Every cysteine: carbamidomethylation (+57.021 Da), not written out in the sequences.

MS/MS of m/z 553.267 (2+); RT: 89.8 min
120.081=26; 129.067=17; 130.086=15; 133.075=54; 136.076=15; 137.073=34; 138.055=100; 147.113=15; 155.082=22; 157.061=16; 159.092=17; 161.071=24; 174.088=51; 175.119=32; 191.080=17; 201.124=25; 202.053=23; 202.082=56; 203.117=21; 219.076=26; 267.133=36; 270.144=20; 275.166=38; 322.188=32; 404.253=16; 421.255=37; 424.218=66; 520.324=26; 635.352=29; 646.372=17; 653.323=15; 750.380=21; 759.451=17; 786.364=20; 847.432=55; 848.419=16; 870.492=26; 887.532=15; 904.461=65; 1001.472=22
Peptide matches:
  NSGPDDVVFR (confidence 99%)
Mods: none
Intensity explained: 43%
Bonds covered: 8 of 9
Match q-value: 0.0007
Identified fragments: {"y1": 175.119, "y2": 322.188, "y3": 421.255, "y4": 520.324, "y5": 635.352, "y6": 750.380, "y7": 847.432, "y7^2+": 424.218, "y8": 904.461, "b2": 202.082, "a2": 174.088, "internal GP": 155.082, "Imm-F": 120.081}

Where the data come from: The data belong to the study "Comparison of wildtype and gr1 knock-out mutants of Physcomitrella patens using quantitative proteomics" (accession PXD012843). Sample from Physcomitrium patens. Recorded for this sample: material: protonema; treatment: high light; time: 1 h; mixed genotypes: wild type background (plastid roGFP2 sensor line) and gr1 knockout. Digestion protease: trypsin. Peptides were fragmented with HCD and the spectra were recorded on Q Exactive.